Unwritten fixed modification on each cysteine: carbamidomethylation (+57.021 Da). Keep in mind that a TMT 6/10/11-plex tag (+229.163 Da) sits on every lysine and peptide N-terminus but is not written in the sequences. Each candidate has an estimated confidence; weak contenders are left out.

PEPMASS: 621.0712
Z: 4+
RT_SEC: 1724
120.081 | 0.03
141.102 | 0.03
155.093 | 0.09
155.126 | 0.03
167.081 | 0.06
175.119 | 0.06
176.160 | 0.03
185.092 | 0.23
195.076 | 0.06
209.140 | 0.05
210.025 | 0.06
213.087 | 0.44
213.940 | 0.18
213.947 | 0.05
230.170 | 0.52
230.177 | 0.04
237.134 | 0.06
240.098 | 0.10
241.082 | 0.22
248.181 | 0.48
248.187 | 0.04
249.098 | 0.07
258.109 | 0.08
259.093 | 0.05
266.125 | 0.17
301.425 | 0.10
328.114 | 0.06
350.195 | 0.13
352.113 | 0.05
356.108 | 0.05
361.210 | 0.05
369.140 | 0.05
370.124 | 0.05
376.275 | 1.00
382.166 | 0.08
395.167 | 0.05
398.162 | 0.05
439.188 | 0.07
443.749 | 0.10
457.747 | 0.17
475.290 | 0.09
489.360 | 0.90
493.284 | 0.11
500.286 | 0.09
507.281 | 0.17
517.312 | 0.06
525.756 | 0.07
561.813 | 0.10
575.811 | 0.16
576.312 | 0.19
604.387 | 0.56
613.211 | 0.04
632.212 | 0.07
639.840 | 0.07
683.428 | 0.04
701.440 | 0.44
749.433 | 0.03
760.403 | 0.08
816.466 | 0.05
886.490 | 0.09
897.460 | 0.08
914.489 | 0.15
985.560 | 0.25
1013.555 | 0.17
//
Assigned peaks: 376.28 (y1), 489.36 (y2), 604.39 (y3), 230.17 (whole tag), 213.09 (int. DP), 701.44 (y4), 985.56 (a6), 185.09 (int. DP-CO), 241.08 (int. EE-H2O), 576.31 (b7++ M+1), 266.13 (int. HQ), 507.28 (b6++), 1013.56 (b6), 457.75 (b5++), 575.81 (b7++), 914.49 (b5), 240.10 (int. QE-H2O), 886.49 (a5), 500.29 (b2-NH3), 258.11 (int. QE), 760.40 (b4-NH3), 897.46 (b5-NH3), 639.84 (b8++), 237.13 (int. HV), 328.11 (int. DPD), 517.31 (b2), 816.47 (y5), 361.21 (b1), 395.17 (int. HQE), 209.14 (int. HV-CO), 259.09 (int. EE), 683.43 (y4-H2O)
Hits: {"MRPYHVHQEEEDPDIK": "99%"}
Modifications: only the fixed ones; Monoisotopic mass: 2480.2524 Da; Mass error: +1.3 ppm; Bonds covered: 11 of 15; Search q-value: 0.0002; Precursor neutral mass: 2480.256 Da; Residues whose order the peaks leave open: P3-H5

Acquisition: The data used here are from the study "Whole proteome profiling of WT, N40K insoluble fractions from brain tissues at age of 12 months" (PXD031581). The specimen is from Mus musculus. Sample details: run type: fraction series; material: hippocampus; time: 12 months of age; extract: RIPA-insoluble fraction (8 M urea, 2% SDS); tmt mix: wild type and N40K transgenic; fraction: 36. Proteolysis: trypsin. Mass spectrometer Q Exactive HF, fragmentation HCD.